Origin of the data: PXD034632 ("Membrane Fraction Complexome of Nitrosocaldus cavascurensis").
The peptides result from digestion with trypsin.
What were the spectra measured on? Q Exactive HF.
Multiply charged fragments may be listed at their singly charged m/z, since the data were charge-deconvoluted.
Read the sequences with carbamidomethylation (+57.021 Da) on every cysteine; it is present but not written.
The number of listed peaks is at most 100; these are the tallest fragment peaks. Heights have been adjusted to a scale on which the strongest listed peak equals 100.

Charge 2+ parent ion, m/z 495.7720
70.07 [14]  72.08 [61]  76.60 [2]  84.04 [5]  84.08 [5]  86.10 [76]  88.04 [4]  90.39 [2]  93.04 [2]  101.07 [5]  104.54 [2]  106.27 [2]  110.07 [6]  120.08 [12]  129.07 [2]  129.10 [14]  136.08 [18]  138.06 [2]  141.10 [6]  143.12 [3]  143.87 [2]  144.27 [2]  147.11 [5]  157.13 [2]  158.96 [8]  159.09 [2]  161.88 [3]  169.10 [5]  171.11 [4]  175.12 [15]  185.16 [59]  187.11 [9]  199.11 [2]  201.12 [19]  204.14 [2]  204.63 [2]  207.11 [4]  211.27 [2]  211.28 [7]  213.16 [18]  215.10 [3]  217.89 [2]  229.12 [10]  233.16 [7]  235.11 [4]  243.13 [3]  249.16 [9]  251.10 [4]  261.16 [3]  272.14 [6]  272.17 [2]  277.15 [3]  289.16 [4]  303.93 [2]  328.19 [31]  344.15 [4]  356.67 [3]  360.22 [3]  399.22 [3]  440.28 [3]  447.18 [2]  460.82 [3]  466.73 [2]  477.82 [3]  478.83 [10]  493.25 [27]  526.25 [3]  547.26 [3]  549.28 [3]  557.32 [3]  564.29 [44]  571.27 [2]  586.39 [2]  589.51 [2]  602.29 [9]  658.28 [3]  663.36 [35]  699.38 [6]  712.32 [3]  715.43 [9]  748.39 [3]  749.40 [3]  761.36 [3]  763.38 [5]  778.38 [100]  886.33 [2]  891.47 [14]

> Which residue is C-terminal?
Residue: arginine (R).

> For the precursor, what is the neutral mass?
Evaluating 2 × (m/z − 1.00728) gives 989.529 Da.

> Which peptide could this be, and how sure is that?
VLDVAGFNR
Chance of being right: 99%

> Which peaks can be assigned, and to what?
72.08 -> Imm-V; 86.10 -> Imm-L/I; 88.04 -> Imm-D; 101.07 -> internal AG-28; 120.08 -> Imm-F; 129.07 -> internal AG; 143.12 -> internal VA-28; 171.11 -> internal VA; 175.12 -> y(1); 185.16 -> a(2); 187.11 -> internal DV-28; 201.12 -> internal LD-28; 213.16 -> b(2); 215.10 -> internal DV; 229.12 -> internal LD; 272.14 -> y(2)-17; 289.16 -> y(2); 328.19 -> b(3); 399.22 -> internal LDVA; 493.25 -> y(4); 547.26 -> y(5)-17; 564.29 -> y(5); 663.36 -> y(6); 761.36 -> y(7)-17; 778.38 -> y(7); 891.47 -> y(8)

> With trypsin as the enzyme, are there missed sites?
None present.

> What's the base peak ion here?
m/z 778.38 is due to y(7), that is, the last 7 residues (DVAGFNR), charge 1+.